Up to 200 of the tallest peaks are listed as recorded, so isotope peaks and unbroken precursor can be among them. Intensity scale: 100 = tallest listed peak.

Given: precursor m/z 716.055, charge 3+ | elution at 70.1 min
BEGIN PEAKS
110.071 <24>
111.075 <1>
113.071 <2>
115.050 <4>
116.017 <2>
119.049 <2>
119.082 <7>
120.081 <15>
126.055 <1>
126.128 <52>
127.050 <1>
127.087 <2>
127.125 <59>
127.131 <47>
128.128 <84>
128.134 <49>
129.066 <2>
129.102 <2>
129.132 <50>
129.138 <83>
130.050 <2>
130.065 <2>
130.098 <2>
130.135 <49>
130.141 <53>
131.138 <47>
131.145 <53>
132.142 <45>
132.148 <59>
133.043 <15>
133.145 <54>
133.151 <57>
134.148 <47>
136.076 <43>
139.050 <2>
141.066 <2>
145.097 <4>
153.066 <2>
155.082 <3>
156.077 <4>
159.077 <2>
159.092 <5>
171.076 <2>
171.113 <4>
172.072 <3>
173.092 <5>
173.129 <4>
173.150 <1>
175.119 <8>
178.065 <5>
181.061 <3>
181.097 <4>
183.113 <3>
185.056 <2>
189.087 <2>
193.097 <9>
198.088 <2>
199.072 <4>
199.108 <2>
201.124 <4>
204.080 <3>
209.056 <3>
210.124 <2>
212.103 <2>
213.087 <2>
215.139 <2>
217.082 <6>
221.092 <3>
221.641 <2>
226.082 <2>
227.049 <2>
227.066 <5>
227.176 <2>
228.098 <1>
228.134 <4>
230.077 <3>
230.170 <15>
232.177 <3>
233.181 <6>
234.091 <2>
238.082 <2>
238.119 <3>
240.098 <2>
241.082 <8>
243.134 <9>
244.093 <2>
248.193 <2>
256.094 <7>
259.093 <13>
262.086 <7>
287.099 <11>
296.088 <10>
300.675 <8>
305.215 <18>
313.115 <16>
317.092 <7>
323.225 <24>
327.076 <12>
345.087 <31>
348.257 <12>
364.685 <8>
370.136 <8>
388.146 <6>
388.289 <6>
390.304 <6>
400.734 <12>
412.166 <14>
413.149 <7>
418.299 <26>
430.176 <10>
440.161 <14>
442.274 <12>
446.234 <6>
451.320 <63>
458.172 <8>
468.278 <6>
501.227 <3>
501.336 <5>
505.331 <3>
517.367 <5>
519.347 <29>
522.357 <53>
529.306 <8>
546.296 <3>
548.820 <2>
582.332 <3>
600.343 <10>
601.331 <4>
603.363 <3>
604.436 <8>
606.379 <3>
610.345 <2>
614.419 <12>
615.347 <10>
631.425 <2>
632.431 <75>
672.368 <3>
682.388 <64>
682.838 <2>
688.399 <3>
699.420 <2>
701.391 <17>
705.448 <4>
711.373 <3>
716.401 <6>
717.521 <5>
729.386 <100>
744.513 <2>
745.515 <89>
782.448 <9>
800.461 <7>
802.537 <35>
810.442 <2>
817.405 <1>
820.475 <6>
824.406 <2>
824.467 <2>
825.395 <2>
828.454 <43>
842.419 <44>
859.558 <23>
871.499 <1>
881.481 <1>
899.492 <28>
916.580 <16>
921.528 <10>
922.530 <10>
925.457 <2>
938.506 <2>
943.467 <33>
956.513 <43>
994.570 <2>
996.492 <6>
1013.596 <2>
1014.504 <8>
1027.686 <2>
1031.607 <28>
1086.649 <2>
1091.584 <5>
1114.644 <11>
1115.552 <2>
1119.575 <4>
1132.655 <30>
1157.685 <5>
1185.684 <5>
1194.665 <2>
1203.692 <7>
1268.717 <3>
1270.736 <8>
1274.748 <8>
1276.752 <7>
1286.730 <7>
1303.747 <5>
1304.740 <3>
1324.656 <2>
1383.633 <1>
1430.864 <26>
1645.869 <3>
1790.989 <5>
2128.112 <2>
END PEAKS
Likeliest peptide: [+304.2071]-ITIIGGGDTATC[+57.0215]C[+57.0215]AK[+304.2071]
Probability correct: 99%
Mods: a TMTpro tag on the N-terminus, carbamidomethylation on C12, carbamidomethylation on C13 and a TMTpro tag on K15
Elemental formula: C78[13C]14H158N20[15N]4O29S2
Calculated monoisotopic mass: 2145.1419 Da
Bonds covered: 14 of 14
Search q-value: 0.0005
Observed mass: 2145.143 Da
Peaks accounted for: 115.050 = int. GG; 126.128 = tag reporter; 127.125 = tag reporter; 127.131 = tag reporter; 128.128 = tag reporter; 128.134 = tag reporter; 129.132 = tag reporter; 129.138 = tag reporter; 130.135 = tag reporter; 130.141 = tag reporter; 131.138 = tag reporter; 131.145 = tag reporter; 132.142 = tag reporter; 132.148 = tag reporter; 133.043 = immonium C(cam); 133.145 = tag reporter; 133.151 = tag reporter; 134.148 = tag reporter; 145.097 = int. TA-CO; 155.082 = int. TA-H2O; 171.113 = int. IG; 172.072 = int. GGG; 173.092 = int. TA; 189.087 = int. DT-CO; 199.072 = int. DT-H2O; 215.139 = int. TI; 217.082 = int. DT; 227.176 = int. II; 228.134 = int. IGG; 230.077 = int. GGD; 234.091 = int. TC[+57.0215]-CO; 262.086 = int. TC[+57.0215]; 287.099 = int. GGGD; 305.215 = cleaved tag; 390.304 = a1+; 418.299 = b1+; 451.320 = y1+; 501.336 = b2-H2O+; 505.331 = y2-NH3+; 519.347 = b2+; 522.357 = y2+; 604.436 = a3+; 614.419 = b3-H2O+; 632.431 = b3+; 682.388 = y3+; 717.521 = a4+; 745.515 = b4+; 802.537 = b5+; 824.406 = y4-H2O+; 825.395 = y4-NH3+; 842.419 = y4+; 859.558 = b6+; 916.580 = b7+; 925.457 = y5-H2O+; 943.467 = y5+; 996.492 = y6-H2O+; 1013.596 = b8-H2O+; 1014.504 = y6+; 1031.607 = b8+; 1114.644 = b9-H2O+; 1115.552 = y7+; 1132.655 = b9+; 1185.684 = b10-H2O+; 1203.692 = b10+; 1286.730 = b11-H2O+; 1383.633 = y11-H2O+

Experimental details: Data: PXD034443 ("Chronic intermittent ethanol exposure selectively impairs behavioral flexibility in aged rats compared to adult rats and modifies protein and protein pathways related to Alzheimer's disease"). Taxonomy: Rattus norvegicus. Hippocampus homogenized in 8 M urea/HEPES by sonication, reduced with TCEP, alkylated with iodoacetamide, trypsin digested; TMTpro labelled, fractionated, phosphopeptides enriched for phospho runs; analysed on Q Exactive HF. Sample conditions: material: hippocampus; time: young adult (8 weeks old at start); tmt mix: ethanol gavage and water gavage rats; fraction: 11. Digestion enzyme: trypsin. Measurements were performed with Q Exactive HF as the instrument.